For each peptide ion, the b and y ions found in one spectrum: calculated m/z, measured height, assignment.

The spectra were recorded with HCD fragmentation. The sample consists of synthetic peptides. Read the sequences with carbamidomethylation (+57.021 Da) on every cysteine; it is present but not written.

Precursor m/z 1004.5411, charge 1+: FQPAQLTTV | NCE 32
219.134   110 = y2
276.134   999 = b2
373.187   80 = b3
444.224   260 = b4
561.324   100 = y5
572.283   260 = b5
685.367   330 = b6
729.414   899 = y7
786.414   90 = b7

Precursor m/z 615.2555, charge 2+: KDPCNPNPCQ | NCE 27
147.076   330 = y1
244.129   130 = b2
307.107   170 = y2
404.160   999 = y3
413.679   90 = b7 2+
462.206   90 = b8 2+
501.213   120 = b4
518.203   30 = y4
542.221   70 = b9 2+
615.255   909 = y5
712.308   40 = b6
729.298   100 = y6
826.351   849 = b7
923.404   50 = b8
986.382   140 = y8
1083.435   260 = b9

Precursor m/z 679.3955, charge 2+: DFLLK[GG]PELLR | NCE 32
175.119   40 = y1
263.103   380 = b2
288.203   20 = y2
376.187   300 = b3
401.287   40 = y3
435.264   80 = y6 2+
489.271   50 = b4
491.806   70 = y7 2+
530.330   10 = y4
548.348   70 = y8 2+
627.382   999 = y5
731.409   50 = b5
869.520   470 = y6
982.604   370 = y7
1095.688   100 = y8